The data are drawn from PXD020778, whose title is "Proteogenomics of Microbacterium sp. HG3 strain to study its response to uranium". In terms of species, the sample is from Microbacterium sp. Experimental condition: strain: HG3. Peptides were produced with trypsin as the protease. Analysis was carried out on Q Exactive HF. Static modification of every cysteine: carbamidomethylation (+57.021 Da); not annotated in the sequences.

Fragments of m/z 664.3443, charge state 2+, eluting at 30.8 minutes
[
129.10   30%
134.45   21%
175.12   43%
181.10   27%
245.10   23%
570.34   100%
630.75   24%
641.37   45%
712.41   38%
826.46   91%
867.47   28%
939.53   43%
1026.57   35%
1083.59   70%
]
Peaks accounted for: y1 175.12; y5 570.34; y6 641.37; y7 712.41; y8 826.46; y9 939.53; y10 1026.57; y11 1083.59; b2 245.10; b2-CH4SO 181.10
Possible sequences:
* M(ox)PGSLNAAPLNAR, probability 0.99
Molecular formula: C55H94N18O18S; Calculated monoisotopic mass: 1326.6714 Da; Precursor mass error: +2.0 ppm; Share of listed intensity explained: 83%; Cleavages seen: 8 of 12; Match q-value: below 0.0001; Residues the ladder does not order: M1-P2, P9-A12